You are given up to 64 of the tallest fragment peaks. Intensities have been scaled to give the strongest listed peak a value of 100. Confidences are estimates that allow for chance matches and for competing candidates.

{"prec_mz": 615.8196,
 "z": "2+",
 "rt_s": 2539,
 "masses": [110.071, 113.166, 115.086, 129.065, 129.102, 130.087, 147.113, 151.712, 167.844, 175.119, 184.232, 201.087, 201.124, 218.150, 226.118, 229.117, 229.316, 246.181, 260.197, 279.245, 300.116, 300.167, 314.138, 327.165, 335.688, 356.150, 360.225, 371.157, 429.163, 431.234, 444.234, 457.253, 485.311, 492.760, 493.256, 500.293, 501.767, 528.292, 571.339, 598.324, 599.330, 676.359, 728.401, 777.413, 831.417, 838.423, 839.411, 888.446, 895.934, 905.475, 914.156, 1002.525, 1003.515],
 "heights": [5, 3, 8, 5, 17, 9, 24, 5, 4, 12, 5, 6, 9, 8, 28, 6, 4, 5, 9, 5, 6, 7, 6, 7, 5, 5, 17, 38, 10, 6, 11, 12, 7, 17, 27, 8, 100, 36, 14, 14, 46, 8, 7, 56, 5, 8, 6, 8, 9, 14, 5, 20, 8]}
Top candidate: LDPQTNSSQIK
Confidence in the match: 0.99
Other candidates: none found
Modified residues: none
Intensity explained: 51%
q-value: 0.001
Explained peaks:
- 501.767: y9(2+)
- 777.413: y7
- 226.118: PQ internal
- 493.256: y9-NH3(2+)
- 147.113: y1
- 1002.525: y9
- 129.102: y1-H2O
- 492.760: y9-H2O(2+)
- 905.475: y8
- 444.234: y8-H2O(2+)
- 260.197: y2
- 130.087: y1-NH3
- 201.124: a2
- 676.359: y6
- 888.446: y8-NH3
- 327.165: PQT internal
- 229.117: b2

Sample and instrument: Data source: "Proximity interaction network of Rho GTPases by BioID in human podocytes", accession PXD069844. The sample was obtained from Homo sapiens. Sample details: material: immortalized podocytes, streptavidin pulldown; treatment: BioID bait Rac1; genotype: nucleotide-free mutant. Enzymatic digestion was performed using trypsin. Instrument | Orbitrap Fusion.